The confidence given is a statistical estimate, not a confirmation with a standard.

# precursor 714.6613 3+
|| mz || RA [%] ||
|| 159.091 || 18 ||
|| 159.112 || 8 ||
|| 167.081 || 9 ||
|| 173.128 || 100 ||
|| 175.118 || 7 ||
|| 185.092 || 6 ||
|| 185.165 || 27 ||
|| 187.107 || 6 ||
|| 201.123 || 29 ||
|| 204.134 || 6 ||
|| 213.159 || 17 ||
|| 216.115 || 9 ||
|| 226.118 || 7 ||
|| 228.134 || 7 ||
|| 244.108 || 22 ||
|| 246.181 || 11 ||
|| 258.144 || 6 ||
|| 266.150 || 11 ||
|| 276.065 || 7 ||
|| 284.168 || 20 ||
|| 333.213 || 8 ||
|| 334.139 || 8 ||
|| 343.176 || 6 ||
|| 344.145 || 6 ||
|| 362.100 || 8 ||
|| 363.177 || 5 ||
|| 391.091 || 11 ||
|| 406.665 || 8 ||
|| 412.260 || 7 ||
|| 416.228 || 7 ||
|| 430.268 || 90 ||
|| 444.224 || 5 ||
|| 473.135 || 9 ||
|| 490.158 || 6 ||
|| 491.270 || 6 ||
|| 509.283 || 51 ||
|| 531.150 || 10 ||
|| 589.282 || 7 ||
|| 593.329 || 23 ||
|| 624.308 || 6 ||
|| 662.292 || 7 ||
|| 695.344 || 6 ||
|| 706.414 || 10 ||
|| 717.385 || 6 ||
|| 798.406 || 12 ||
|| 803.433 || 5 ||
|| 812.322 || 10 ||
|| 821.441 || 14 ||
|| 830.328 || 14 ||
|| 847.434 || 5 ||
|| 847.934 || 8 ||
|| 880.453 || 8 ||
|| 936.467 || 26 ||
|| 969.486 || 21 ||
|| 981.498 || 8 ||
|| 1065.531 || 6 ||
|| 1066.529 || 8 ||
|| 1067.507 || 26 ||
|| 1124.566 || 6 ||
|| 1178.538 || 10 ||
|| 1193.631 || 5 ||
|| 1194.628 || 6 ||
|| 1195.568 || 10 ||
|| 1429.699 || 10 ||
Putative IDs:
* IVC(+57.02)DDGTSVQMDDLYPSVK	99%
Chemical formula: C90H144N22O34S2 | Intensity explained: 38% | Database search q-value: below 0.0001 | Protein: Glutamate synthase family protein (SPO3272, Q5LND9) | Residues: 485-503
Peak labels:
mz,ion
430.268,y4
185.165,a2
1067.507,y9
936.467,y8
593.329,y5
213.159,b2
821.441,y7
830.328,b8-H2O
391.091,internal-C(+57.02)DD
246.181,y2
1195.568,y10
706.414,y6
1178.538,y10-NH3
362.100,internal-MDD
333.213,y3
589.282,y10-H2O(2+)
344.145,internal-DDL
490.158,internal-VC(+57.02)DD
803.433,y7-H2O

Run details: The study covers Alteromonas macleodii and Ruegeria pomeroyi DSS-3. Sample conditions: strain: DSS-3; material: cells; medium: acetate. Digest: trypsin. MS used: Orbitrap Fusion.